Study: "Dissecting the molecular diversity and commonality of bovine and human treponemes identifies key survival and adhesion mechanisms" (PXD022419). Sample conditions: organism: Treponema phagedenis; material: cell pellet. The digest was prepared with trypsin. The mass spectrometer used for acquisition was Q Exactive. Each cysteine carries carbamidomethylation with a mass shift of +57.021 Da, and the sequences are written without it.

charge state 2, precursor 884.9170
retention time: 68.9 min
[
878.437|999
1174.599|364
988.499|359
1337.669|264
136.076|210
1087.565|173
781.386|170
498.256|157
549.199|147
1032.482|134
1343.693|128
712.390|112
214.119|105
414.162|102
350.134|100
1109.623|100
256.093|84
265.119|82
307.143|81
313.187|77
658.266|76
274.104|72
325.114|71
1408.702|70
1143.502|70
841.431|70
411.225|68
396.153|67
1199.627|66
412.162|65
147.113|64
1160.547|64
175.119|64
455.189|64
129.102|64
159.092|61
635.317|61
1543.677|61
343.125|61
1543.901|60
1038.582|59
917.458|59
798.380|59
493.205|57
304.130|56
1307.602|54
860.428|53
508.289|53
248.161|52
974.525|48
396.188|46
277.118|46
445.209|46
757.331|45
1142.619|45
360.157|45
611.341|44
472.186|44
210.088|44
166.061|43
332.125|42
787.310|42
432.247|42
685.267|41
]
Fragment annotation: 1174.599 = y10+ | 988.499 = y8+ | 1337.669 = y11+ | 136.076 = imm Y | 1087.565 = y9+ | 498.256 = y4+ | 712.390 = y6+ | 414.162 = b5-H2O+ | 256.093 = b3-H2O+ | 274.104 = b3+ | 1408.702 = y12+ | 841.431 = y7+ | 411.225 = y3+ | 147.113 = y1+ | 129.102 = y1-H2O+ | 343.125 = b4-H2O+ | 248.161 = y2+ | 611.341 = y5+
Candidates, best first:
* DGTSAYSVFETLSYTK (prob. 99%)
Mods: none; Chemical formula: C79H117N17O29; Share of listed intensity explained: 37%; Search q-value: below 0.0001; From protein: DNA mismatch repair protein MutS (mutS, A0A0B7GVD8); Residues: 294-309; Measured neutral mass: 1767.819 Da
Probable co-eluting peptide: EYGLFQFSYTNLCK (2+), giving 307.143 = y2+ | 350.134 = b3+ | 635.317 = y5+ | 798.380 = y6+ | 1032.482 = y8+ | 1160.547 = y9+